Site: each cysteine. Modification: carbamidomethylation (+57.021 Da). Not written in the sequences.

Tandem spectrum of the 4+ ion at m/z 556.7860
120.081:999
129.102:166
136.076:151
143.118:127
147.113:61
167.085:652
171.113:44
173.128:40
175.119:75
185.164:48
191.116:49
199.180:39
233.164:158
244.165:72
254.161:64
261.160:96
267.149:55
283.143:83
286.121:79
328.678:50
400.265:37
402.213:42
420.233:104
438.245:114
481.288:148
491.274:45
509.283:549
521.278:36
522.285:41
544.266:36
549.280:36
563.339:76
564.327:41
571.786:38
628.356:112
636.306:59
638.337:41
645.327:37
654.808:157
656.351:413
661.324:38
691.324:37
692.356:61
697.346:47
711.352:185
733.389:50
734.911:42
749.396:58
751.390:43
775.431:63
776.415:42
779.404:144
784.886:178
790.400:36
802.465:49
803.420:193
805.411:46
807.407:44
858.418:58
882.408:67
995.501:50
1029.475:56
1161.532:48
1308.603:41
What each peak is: 147.113 (y1 +K) | 254.161 (b2 +RP) | 438.245 (b4 +PS) | 509.283 (b5 +A) | 656.351 (b6 +F) | 328.678 (b6++) | 803.420 (b7 +F) | 402.213 (b7++) | 129.102 (y1-H2O) | 420.233 (b4-H2O) | 491.274 (b5-H2O) | 638.337 (b6-H2O) | 481.288 (a5) | 628.356 (a6) | 233.164 (int FL-CO) | 261.160 (int FL) | 120.081 (imm. F) | 136.076 (imm. Y)
Best candidate: RPPSAFFLFCSEYHPKIK
P(correct): 90%
Chemical formula: C106H154N26O25S
Share of listed intensity explained: 50%
Backbone bonds with an ion: 6 of 17

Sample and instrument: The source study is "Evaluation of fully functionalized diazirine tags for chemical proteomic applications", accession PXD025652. Sample source (organism): Homo sapiens. Proteolytic enzyme: trypsin. How were the spectra acquired? On Orbitrap Fusion Lumos, using HCD.